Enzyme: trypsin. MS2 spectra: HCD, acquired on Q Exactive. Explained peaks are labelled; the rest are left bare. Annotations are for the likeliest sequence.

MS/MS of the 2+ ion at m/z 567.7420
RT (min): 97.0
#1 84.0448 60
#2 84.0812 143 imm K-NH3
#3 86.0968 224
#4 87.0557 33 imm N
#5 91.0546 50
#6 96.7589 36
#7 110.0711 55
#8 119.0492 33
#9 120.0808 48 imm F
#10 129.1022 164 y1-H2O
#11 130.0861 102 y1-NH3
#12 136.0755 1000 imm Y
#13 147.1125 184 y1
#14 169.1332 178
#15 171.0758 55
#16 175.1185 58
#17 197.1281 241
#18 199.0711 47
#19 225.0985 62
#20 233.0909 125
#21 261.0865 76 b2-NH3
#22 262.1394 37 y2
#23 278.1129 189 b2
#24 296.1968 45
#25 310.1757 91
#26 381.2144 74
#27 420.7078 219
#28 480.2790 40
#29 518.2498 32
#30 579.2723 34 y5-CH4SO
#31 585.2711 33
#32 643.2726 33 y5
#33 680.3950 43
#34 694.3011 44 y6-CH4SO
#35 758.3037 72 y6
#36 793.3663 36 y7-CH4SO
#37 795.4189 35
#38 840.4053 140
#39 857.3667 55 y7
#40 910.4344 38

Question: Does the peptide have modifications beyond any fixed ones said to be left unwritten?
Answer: Yes. To be listed: oxidation on M5.

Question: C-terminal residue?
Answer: Lysine, i.e. K.

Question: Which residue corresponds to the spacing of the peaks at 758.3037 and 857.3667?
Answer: Measured gap 99.0630 versus residue mass 99.0684: a match to valine (V).

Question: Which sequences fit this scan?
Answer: YNVDM[+15.9949]SFDK
Match confidence: high

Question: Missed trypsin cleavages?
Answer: Missed sites: 0.

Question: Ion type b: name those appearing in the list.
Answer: b2.